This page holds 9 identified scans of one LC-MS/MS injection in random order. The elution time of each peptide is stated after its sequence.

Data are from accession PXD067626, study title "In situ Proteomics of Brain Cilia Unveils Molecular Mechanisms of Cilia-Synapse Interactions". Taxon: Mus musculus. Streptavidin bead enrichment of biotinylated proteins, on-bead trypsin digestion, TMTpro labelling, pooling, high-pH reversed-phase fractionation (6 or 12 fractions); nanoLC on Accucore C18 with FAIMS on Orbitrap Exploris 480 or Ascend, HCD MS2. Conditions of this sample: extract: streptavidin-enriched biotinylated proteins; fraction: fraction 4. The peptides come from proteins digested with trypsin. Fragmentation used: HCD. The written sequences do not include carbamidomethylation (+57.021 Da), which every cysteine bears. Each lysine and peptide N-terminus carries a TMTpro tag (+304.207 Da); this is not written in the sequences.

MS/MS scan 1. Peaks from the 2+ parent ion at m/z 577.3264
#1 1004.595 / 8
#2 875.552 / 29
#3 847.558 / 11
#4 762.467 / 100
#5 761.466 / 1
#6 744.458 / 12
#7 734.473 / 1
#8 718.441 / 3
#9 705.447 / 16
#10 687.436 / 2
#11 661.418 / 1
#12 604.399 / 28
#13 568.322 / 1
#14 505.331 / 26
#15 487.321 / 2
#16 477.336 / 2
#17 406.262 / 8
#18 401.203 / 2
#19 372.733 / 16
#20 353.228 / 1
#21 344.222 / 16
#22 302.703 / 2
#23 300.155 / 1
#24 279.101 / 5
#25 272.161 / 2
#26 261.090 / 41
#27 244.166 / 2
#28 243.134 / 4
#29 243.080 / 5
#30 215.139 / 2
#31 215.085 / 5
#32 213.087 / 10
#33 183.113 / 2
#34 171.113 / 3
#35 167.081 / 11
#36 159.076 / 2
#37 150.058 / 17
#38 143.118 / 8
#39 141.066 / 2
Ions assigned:
141.066 → int. TG-H2O
143.118 → int. GI-CO
150.058 → y1
159.076 → int. TG
171.113 → int. GI
215.139 → int. IE-CO
243.134 → int. IE
261.090 → y2-H2O
272.161 → int. TGI
279.101 → y2
300.155 → int. GIE
401.203 → int. TGIE
406.262 → b1
477.336 → a2
487.321 → b2-H2O
505.331 → b2
568.322 → precursor-H2O++
604.399 → b3
687.436 → b4-H2O
705.447 → b4
734.473 → a5
744.458 → b5-H2O
762.467 → b5
847.558 → a6
875.552 → b6
1004.595 → b7
Suggested sequence: TVVTGIEM
P(correct): 99%
Retention time: 65.3 min

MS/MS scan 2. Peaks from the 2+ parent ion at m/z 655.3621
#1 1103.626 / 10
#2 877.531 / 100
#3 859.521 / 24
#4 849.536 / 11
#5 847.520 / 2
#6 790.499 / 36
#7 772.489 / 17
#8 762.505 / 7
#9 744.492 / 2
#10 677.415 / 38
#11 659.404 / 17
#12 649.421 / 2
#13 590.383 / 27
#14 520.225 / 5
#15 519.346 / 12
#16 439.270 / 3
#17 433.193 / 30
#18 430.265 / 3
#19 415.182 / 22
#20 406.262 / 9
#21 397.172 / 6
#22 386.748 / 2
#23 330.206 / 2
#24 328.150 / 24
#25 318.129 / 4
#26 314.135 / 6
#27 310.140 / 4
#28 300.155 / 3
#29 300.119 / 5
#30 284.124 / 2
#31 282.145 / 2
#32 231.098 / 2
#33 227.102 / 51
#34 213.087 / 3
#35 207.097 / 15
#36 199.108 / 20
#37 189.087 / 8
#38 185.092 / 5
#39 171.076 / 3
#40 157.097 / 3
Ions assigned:
157.097 → int. SP-CO
185.092 → int. SP
189.087 → y2-H2O
199.108 → int. PE-CO
207.097 → y2
213.087 → int. ET-H2O
227.102 → int. PE
231.098 → int. ET
310.140 → int. PET-H2O
314.135 → int. SPE
318.129 → y3-H2O
328.150 → int. PET
406.262 → b1
415.182 → y4-H2O
433.193 → y4
519.346 → b2
520.225 → y5
590.383 → b3
649.421 → a4
659.404 → b4-H2O
677.415 → b4
762.505 → a5
772.489 → b5-H2O
790.499 → b5
849.536 → a6
859.521 → b6-H2O
877.531 → b6
1103.626 → b8
Suggested sequence: TLASLSPETS
P(correct): 99%
Retention time: 51.6 min

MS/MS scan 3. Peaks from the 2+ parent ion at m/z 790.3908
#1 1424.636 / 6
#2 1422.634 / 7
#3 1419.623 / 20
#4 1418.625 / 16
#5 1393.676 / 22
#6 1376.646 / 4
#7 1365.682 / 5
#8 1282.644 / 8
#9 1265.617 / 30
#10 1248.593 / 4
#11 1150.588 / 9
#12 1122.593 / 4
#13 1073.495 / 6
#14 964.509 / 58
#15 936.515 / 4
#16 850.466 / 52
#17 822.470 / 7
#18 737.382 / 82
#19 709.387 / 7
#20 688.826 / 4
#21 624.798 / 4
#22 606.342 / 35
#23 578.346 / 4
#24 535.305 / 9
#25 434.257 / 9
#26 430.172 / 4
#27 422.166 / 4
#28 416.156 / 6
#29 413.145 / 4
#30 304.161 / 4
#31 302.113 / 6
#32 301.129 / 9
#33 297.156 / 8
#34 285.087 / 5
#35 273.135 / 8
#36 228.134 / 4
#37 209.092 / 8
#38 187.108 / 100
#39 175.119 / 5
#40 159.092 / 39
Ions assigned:
159.092 → imm. W
187.108 → y2
228.134 → int. IN
273.135 → int. NW-CO
297.156 → y3-H2O
301.129 → int. NW
302.113 → int. WD
416.156 → int. NWD
430.172 → int. WDQ
434.257 → b1
535.305 → b2
578.346 → a3
606.342 → b3
709.387 → a4
737.382 → b4
822.470 → a5
850.466 → b5
936.515 → a6
964.509 → b6
1122.593 → a7
1150.588 → b7
1248.593 → b8-NH3
1265.617 → b8
1365.682 → a9
1376.646 → b9-NH3
1393.676 → b9
Suggested sequence: ETAMINWDQPA
P(correct): 99%
Retention time: 67.5 min

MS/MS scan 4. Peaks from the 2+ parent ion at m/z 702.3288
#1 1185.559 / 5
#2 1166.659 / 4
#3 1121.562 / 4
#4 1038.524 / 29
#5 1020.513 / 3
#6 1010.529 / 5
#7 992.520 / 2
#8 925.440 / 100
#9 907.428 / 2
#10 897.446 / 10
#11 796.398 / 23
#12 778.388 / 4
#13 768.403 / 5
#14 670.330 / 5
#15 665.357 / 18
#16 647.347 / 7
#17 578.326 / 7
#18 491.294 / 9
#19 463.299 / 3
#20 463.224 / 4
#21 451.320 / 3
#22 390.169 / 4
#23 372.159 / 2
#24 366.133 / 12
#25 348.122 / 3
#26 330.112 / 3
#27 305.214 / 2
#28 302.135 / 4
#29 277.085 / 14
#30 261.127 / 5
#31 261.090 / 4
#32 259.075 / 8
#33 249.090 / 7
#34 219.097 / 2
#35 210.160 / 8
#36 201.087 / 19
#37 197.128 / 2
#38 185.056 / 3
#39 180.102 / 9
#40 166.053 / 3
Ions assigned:
201.087 → y2-H2O
219.097 → y2
249.090 → int. M[+15.9949]E-CO
259.075 → int. M[+15.9949]E-H2O
261.090 → int. ME
261.127 → int. IM[+15.9949]
277.085 → int. M[+15.9949]E
302.135 → y3-CH4SO
305.214 → cleaved tag
348.122 → y3-H2O
366.133 → y3
372.159 → int. EIM[+15.9949]-H2O
390.169 → int. EIM[+15.9949]
463.299 → a1
491.294 → b1
578.326 → b2
647.347 → b3-H2O
665.357 → b3
670.330 → precursor-CH4SO++
768.403 → a4
778.388 → b4-H2O
796.398 → b4
897.446 → a5
907.428 → b5-H2O
925.440 → b5
1010.529 → a6
1020.513 → b6-H2O
1038.524 → b6
1121.562 → b7-CH4SO
1185.559 → b7
Suggested sequence: WSSMEIM[+15.9949]EA
P(correct): 99%
Retention time: 64.6 min

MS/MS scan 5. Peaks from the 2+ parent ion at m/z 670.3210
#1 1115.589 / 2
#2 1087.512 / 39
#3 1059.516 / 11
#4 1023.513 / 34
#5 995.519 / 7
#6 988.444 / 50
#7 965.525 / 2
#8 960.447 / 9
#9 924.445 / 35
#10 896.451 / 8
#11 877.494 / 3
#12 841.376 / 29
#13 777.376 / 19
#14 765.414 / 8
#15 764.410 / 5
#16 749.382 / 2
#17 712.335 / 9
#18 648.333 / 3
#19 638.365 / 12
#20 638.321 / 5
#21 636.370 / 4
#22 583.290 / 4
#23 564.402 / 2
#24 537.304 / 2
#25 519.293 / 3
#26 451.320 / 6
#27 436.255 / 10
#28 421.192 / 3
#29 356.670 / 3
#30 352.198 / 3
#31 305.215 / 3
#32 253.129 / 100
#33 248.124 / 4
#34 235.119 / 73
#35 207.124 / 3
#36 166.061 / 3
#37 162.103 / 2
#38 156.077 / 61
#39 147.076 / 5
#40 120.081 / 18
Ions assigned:
120.081 → imm. F
156.077 → y1
235.119 → y2-H2O
253.129 → y2
305.215 → cleaved tag
352.198 → y3
436.255 → b1
519.293 → b2-CH4SO
583.290 → b2
638.321 → precursor-CH4SO++
648.333 → b3-CH4SO
712.335 → b3
777.376 → b4-CH4SO
841.376 → b4
924.445 → b5-CH4SO
960.447 → a5
988.444 → b5
1023.513 → b6-CH4SO
1059.516 → a6
1087.512 → b6
Suggested sequence: MM[+15.9949]EEFVPH
P(correct): 95%
Retention time: 44.2 min

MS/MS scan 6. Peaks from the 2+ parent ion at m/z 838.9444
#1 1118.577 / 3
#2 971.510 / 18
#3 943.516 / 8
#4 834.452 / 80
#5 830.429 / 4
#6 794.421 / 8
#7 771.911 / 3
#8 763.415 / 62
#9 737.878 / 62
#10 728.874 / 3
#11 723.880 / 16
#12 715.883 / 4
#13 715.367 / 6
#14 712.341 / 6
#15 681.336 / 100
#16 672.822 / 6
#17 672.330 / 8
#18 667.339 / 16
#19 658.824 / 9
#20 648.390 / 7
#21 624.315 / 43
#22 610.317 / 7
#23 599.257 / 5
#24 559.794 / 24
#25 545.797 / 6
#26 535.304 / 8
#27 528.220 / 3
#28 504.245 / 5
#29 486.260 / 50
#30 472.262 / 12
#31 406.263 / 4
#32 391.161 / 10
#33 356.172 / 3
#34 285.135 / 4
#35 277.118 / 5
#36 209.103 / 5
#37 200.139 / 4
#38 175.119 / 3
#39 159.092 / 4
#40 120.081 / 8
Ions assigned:
120.081 → imm. F
209.103 → int. AH
277.118 → int. FE
285.135 → int. HF
356.172 → int. AHF
391.161 → int. FEN
406.263 → b1
486.260 → b6++
504.245 → int. FENL
528.220 → int. HFEN
535.304 → b2
559.794 → b7++
624.315 → b8++
648.390 → b3
672.330 → b9-H2O++
672.822 → b9-NH3++
681.336 → b9++
728.874 → b10-H2O++
737.878 → b10++
763.415 → b4
794.421 → b11++
830.429 → precursor-NH3++
834.452 → b5
943.516 → a6
971.510 → b6
1118.577 → b7
Suggested sequence: TELDAHFENLLA
P(correct): 99%
Retention time: 74.8 min

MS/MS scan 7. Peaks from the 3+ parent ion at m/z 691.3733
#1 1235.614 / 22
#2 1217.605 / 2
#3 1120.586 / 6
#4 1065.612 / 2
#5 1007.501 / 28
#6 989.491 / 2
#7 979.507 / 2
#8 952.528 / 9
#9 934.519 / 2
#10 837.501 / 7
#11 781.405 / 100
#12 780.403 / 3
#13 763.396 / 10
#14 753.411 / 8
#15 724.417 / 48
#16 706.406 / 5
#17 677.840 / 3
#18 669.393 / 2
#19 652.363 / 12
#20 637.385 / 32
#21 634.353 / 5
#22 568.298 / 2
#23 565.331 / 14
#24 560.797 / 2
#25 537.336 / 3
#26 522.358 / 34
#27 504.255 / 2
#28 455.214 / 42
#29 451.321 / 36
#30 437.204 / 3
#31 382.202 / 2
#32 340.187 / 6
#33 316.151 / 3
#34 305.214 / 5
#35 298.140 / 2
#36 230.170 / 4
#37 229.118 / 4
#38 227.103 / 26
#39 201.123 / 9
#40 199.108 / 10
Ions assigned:
199.108 → int. EP-CO
201.123 → int. LS
227.103 → int. EP
229.118 → int. LD
298.140 → int. DLS-H2O
305.214 → cleaved tag
316.151 → int. DLS
340.187 → int. PEL
451.321 → y1
455.214 → int. PELD
522.358 → y2
537.336 → a2
565.331 → b2
568.298 → int. PELDL
634.353 → b3-H2O
637.385 → y3
652.363 → b3
706.406 → y4-H2O
724.417 → y4
753.411 → a4
763.396 → b4-H2O
781.405 → b4
837.501 → y5
934.519 → y6-H2O
952.528 → y6
979.507 → a6
989.491 → b6-H2O
1007.501 → b6
1065.612 → y7
1120.586 → b7
1217.605 → b8-H2O
1235.614 → b8
Suggested sequence: PYSEPELDLSDAK
P(correct): 99%
Retention time: 66.6 min

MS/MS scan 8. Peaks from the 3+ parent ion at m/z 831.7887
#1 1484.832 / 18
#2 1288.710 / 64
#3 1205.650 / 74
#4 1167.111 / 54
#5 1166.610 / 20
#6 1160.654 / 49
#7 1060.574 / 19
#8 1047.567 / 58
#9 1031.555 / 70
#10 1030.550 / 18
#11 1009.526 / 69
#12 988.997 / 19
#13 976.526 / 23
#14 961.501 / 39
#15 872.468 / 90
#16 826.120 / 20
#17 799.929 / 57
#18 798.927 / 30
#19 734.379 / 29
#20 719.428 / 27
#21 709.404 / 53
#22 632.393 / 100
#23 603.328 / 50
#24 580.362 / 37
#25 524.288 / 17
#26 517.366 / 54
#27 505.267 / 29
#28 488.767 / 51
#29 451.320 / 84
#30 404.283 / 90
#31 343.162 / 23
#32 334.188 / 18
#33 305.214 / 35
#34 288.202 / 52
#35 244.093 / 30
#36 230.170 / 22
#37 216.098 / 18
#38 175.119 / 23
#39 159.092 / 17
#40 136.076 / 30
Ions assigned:
136.076 → imm. Y
216.098 → int. SQ
305.214 → cleaved tag
334.188 → int. PVH
404.283 → b1
451.320 → y1
505.267 → y5++
517.366 → b2
580.362 → y2
603.328 → y7++
632.393 → b3
709.404 → y3
719.428 → b4
872.468 → y4
976.526 → b6
988.997 → y14++
1009.526 → y5
1047.567 → b7
1160.654 → b8
1205.650 → y7
1288.710 → b9
1484.832 → b11
Suggested sequence: VLN[+0.9840]SQEALQPVHYEEK
P(correct): 99%
Retention time: 62.0 min

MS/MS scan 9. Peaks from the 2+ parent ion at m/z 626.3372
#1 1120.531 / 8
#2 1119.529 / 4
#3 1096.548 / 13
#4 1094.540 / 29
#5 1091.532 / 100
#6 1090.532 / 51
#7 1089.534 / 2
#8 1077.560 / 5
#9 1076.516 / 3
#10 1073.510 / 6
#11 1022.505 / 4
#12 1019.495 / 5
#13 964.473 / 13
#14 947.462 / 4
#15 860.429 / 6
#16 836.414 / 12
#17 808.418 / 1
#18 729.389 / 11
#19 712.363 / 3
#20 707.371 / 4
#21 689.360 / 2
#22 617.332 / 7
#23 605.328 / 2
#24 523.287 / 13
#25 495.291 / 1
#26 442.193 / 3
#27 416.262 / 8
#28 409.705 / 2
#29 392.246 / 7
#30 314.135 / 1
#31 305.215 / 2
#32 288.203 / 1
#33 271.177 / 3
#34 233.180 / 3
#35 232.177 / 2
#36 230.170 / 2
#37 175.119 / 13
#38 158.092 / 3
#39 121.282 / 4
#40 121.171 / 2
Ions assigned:
158.092 → y1-NH3
175.119 → y1
271.177 → y2-NH3
288.203 → y2
305.215 → cleaved tag
314.135 → int. PSE
392.246 → b1
416.262 → y3
442.193 → int. PSEQ
495.291 → a2
523.287 → b2
617.332 → precursor-H2O++
689.360 → b4-H2O
707.371 → b4
712.363 → y6-NH3
729.389 → y6
808.418 → a5
836.414 → b5
860.429 → y7
964.473 → b6
1077.560 → b7
Suggested sequence: SMPSEQIR
P(correct): 99%
Retention time: 21.9 min